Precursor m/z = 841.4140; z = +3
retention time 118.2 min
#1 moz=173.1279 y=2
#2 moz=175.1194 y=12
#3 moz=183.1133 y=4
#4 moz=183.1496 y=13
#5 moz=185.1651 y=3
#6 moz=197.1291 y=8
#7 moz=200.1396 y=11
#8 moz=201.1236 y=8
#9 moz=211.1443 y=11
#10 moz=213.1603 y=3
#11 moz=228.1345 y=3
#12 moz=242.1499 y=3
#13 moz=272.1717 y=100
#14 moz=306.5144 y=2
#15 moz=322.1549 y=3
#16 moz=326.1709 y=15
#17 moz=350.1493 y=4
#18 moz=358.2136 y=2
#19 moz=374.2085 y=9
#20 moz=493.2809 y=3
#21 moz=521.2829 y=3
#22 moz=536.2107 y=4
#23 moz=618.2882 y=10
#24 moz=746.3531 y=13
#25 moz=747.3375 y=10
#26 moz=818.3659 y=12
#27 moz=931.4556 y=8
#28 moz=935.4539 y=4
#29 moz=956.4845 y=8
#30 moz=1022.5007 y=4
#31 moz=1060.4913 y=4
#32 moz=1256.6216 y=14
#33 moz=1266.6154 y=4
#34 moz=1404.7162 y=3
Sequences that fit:
  YWGEPIPIYFPVELAEGSSDPR (confidence 0.99)
Mass error: +1.4 ppm
Protein match: Leucine--tRNA ligase (leuS, Q1D544)
Protein positions: 432-453
Annotated peaks:
- 175.1194: y1+
- 183.1496: int(PI-CO)
- 197.1291: int(PV)
- 211.1443: int(PI)
- 272.1717: y2+
- 322.1549: a2+
- 326.1709: int(PVE)
- 350.1493: b2+
- 374.2085: int(PIY)
- 536.2107: b4+
- 618.2882: y6+
- 746.3531: b6+
- 747.3375: y7+
- 818.3659: y8+
- 931.4556: y9+
- 956.4845: b8+
- 1060.4913: y10+
- 1256.6216: y12+
- 1266.6154: b10+

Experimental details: The sample analysed here came from Myxococcus xanthus DK 1622. The sample: strain: DK1622 derivative. Enzyme used for proteolysis: trypsin. Recorded on Q Exactive.